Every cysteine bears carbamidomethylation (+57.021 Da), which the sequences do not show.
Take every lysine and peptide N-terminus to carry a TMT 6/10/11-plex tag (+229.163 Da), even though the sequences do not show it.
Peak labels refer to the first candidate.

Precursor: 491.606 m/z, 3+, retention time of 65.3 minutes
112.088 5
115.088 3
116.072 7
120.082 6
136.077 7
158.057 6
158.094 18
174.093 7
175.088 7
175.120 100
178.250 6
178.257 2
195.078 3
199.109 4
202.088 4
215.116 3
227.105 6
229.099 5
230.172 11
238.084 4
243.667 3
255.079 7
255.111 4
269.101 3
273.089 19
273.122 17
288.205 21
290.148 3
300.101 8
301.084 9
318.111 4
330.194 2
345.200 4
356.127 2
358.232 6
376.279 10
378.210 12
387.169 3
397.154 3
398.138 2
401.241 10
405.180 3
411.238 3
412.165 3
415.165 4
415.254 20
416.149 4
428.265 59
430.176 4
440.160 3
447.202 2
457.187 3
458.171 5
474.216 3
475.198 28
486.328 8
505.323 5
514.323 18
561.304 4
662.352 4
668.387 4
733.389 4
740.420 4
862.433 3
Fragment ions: 112.088 = Imm-R-NH3, 158.094 = y(1)-NH3, 175.120 = y(1), 230.172 = tag ion, 288.205 = y(2), 358.232 = b(1), 415.254 = b(2), 486.328 = a(3), 514.323 = b(3), 561.304 = y(5), 662.352 = y(6), 733.389 = y(7), 740.420 = b(5), 862.433 = y(8)
Suggested sequence: QGVPEATSADLR (99%)
PTMs: only the fixed ones; Bonds covered: 9 of 11; Source protein: Ferredoxin (Dhaf_4322, B8FUQ7); Location: 49-60; Taxon: Desulfitobacterium hafniense; Order not fixed by the main ion series: S8-D10

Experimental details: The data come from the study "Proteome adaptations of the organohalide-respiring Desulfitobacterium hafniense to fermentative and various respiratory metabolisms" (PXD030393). Sample organism: Desulfitobacterium hafniense DCB-2. The sample: strain: DCB-2; material: cells; extract: OFF-Gel peptide fraction; fraction: 01. Proteolysis was carried out with trypsin. Instrument used: Orbitrap Fusion Lumos. Fragmentation used: HCD.